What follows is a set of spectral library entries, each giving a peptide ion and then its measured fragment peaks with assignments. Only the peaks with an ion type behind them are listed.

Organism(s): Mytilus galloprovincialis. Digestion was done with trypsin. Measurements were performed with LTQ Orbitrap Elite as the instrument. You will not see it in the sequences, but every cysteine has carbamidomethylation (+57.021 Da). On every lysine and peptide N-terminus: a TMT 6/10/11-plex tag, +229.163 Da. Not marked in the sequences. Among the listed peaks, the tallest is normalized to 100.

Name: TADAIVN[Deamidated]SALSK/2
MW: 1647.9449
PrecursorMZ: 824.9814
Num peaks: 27
230.1702 100 cleaved tag
256.0932 3 internal N[Deamidated]SA-18
258.1083 3 internal ADA
274.1044 2 internal N[Deamidated]SA
303.2231 12 a1
331.2183 19 b1
374.2612 5 a2
376.2758 23 y1
402.2552 9 b2
463.3083 19 y2
517.2821 74 b3
560.3242 9 a4
576.3917 10 y3
588.3192 53 b4
647.4302 7 y4
673.4088 17 a5
683.3910 2 b5-18
701.4034 35 b5
734.4617 31 y5
800.4711 14 b6
849.4885 27 y6
915.5010 17 b7
948.5590 15 y7
984.5176 2 b8-18
1002.5298 5 b8
1061.6309 4 y8
1073.5629 3 b9
How sure: 0.99

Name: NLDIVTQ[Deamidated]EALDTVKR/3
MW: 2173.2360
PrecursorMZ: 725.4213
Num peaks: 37
102.0542 5 imm E
173.1282 4 internal VT-28
175.1190 23 y1
183.1132 4 internal VT-18
201.1232 8 internal VT
229.1182 6 internal LD
230.1703 47 cleaved tag
231.0974 8 internal TQ[Deamidated]
316.2184 8 a1
342.2030 4 internal LDI
344.2132 29 b1
360.1397 5 internal TQ[Deamidated]E
429.3018 6 a2
457.2970 13 b2
515.3498 10 y2-17
532.3785 3 y2
572.3243 100 b3
614.4193 4 y3-17
657.4113 6 a4
685.4079 54 b4
715.4677 10 y4-17
732.4932 37 y4
756.4819 4 a5
784.4781 24 b5
830.4918 10 y5-17
847.5210 9 y5
867.5149 9 b6-18
885.5214 8 b6
943.5740 4 y6-17
960.5987 6 y6
1014.5668 4 b7
1031.6404 13 y7
1160.6841 12 y8
1289.7310 9 y9
1373.7419 4 y10-17
1390.7783 29 y10
1489.8389 8 y11
How sure: 0.99

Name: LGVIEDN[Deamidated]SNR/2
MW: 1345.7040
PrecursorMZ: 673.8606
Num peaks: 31
112.0869 4 imm R-17
158.0925 8 y1-17
175.1190 32 y1
202.0824 4 internal SN
230.1704 70 cleaved tag
243.1341 2 internal IE
270.1812 4 internal GVI
272.1354 15 y2-17
289.1623 5 y2
315.2595 16 a1
343.2542 18 b1
358.1837 4 y3-18
359.1676 12 y3-17
376.1942 100 y3
400.2761 27 b2
471.3490 20 a3
473.2103 7 y4-18
474.1948 8 y4-17
491.2218 42 y4
499.3444 37 b3
584.4333 4 a4
589.2207 3 y5-17
606.2493 8 y5
612.4287 17 b4
735.2881 3 y6
741.4697 5 b5
848.3781 4 y7
856.4994 14 b6
971.5219 10 b7
1004.4675 9 y9
1346.7189 6 precursor
How sure: 0.99

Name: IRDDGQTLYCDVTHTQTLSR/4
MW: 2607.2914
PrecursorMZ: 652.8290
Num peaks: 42
110.0710 99 imm H
133.0431 17 imm C(cam)
136.0755 63 imm Y
158.0928 8 y1-17
175.1189 28 y1
230.1134 12 internal QT
230.1703 39 cleaved tag
239.1139 19 internal TH
245.1239 15 y2-17
262.1512 11 y2
276.0648 14 internal CD
287.1360 7 internal GQT
331.1620 9 internal TQT
375.2366 8 y3
412.7243 6 y7-18^2
421.7289 8 y7^2
439.1282 19 internal YCD
457.7468 10 b6^2
476.2830 15 y4
587.3146 6 y5-17
604.3397 36 y5
687.3786 10 y6-18
705.3893 86 y6
729.4100 27 b4
769.4041 8 b5-17
824.4391 8 y7-18
833.4077 6 b12^2
842.4464 46 y7
886.4948 15 a6
897.4590 7 b6-17
914.4868 10 b6
925.4778 11 y8-18
943.4940 27 y8
987.5381 16 a7
997.5226 12 b7-18
998.5105 9 b7-17
1015.5420 66 b7
1100.6279 33 a8
1128.6160 60 b8
1157.5875 8 y10
1291.6873 21 b9
1566.7263 100 b11
How sure: 0.99

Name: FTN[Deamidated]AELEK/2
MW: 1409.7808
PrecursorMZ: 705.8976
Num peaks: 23
102.0545 2 imm E
120.0807 6 imm F
230.1701 100 cleaved tag
316.1132 4 internal N[Deamidated]AE
349.2434 16 a1
376.2752 22 y1
377.2382 21 b1
417.1603 3 internal TN[Deamidated]AE
450.2910 6 a2
460.2740 2 b2-18
478.2864 9 b2
487.3064 2 y2-18
505.3183 9 y2
593.3131 53 b3
618.4022 13 y3
664.3497 6 b4
747.4469 8 y4
765.3964 6 a5
793.3921 13 b5
818.4801 35 y5
906.4691 3 b6
933.5105 11 y6
1034.5526 6 y7
How sure: 0.99